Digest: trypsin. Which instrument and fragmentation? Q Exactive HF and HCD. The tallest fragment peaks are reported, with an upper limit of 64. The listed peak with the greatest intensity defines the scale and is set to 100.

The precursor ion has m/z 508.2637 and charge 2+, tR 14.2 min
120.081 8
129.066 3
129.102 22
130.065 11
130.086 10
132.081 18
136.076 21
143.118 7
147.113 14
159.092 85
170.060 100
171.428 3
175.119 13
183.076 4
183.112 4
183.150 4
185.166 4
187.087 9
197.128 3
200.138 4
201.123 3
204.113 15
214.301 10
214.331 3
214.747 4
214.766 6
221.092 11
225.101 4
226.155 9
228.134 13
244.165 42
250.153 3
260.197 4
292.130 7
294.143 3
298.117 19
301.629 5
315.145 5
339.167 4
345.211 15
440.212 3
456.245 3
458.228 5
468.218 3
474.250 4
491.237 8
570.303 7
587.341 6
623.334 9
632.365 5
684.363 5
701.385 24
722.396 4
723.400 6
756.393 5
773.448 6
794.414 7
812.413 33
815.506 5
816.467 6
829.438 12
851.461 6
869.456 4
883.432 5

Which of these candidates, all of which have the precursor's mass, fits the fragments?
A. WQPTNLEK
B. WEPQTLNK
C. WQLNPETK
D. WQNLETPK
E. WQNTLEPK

The answer is WQNLETPK, option D. Matching b and y ions: 4 for A, 2 for B, 5 for C, 8 for D and 6 for E.

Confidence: 99%
Ions assigned: 159.092 imm W, 244.165 y2, 812.413 y7-NH3, 701.385 y6, 129.102 y1-H2O, 298.117 b2-NH3, 345.211 y3, 147.113 y1, 829.438 y7, 130.086 y1-NH3, 226.155 y2-H2O, 570.303 y5-NH3, 587.341 y5, 684.363 y6-NH3, 315.145 b2, 474.250 y4, 456.245 y4-H2O